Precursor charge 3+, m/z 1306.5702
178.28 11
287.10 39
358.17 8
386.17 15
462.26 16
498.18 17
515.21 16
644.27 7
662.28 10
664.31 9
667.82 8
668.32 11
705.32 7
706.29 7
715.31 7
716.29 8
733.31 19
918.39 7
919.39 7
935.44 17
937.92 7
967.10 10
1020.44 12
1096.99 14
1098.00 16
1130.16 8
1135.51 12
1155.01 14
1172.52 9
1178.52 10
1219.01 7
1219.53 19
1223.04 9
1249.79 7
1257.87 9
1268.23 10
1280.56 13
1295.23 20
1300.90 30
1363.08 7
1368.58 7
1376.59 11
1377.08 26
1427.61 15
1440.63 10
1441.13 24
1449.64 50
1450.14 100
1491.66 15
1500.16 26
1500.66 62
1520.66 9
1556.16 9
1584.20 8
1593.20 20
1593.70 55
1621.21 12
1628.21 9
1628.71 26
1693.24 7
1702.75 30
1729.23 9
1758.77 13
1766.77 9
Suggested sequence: DGNVEFAWTPNQNHDFTAGYGFDRQDRDSDSLDK
Assignment confidence: high, 90%
Modifications: none | Intensity explained: 55% | Backbone bonds with an ion: 15 of 33 | Protein match: Colicin I receptor (cirA, P17315) | Taxon: Escherichia coli | Neutral mass: 3916.689 Da
Marked peaks: 462.26 y_4; 664.31 y_6; 935.44 y_8; 1178.52 y_10; 667.82 y_11^2; 1096.99 y_19^2; 1223.04 y_21^2; 1500.16 y_26^2; 1593.20 y_27^2; 1628.71 y_28^2; 1766.77 y_30^2; 1268.23 y_33^3; 287.10 b_3; 386.17 b_4; 515.21 b_5; 662.28 b_6; 733.31 b_7; 919.39 b_8; 1020.44 b_9; 1440.63 y_25-H2O^2; 1441.13 y_25-NH3^2; 1491.66 y_26-NH3^2; 1584.20 y_27-H2O^2; 1693.24 y_29-H2O^2; 498.18 b_5-NH3; 644.27 b_6-H2O; 715.31 b_7-H2O; 716.29 b_7-NH3; 358.17 a_4; 705.32 a_7; 1300.90 p-NH3^3; 706.29 internal-PNQNHD; 668.32 y_11^2 isotope; 1500.66 y_26^2 isotope; 1593.70 y_27^2 isotope

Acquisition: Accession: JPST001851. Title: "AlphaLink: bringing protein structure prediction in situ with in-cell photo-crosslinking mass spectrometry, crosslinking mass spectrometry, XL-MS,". The sample material stems from Escherichia coli. Sample conditions: run type: fraction series; strain: K12; material: cells; treatment: photo-leucine labelling and in-cell UV crosslinking; dose: 0.75 mM photo-leucine; time: 22 h growth; medium: M9 minimal medium with 0.2% glucose; extract: membrane fraction, crosslinked peptides enriched by SCX and SEC; fraction: SCX20_SEC6. Enzymatic digestion was performed using trypsin. The spectra were recorded on Orbitrap Fusion Lumos.